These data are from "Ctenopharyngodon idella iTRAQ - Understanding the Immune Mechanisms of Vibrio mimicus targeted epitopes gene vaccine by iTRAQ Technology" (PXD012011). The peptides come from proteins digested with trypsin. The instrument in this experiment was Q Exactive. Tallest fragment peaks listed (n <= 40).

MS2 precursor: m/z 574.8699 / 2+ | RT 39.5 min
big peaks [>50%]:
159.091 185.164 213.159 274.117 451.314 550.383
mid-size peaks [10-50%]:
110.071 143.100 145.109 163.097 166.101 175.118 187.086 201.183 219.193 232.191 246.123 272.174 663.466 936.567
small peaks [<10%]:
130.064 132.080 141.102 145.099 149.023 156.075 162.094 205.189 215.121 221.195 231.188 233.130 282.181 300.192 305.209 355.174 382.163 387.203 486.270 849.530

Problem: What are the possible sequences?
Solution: IVSWLVK[+304.2054], probable

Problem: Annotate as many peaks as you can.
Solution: 451.31 -> y1, 550.38 -> y2, 663.47 -> y3, 936.57 -> y5, 213.16 -> b2, 300.19 -> b3, 486.27 -> b4, 282.18 -> b3-18, 185.16 -> a2, 246.12 -> internal SW-28, 274.12 -> internal SW, 387.20 -> internal SWL, 159.09 -> W immonium, 305.21 -> intact tag

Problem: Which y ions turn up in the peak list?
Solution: y1, y2, y3 and y5.

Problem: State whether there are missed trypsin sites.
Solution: It has none.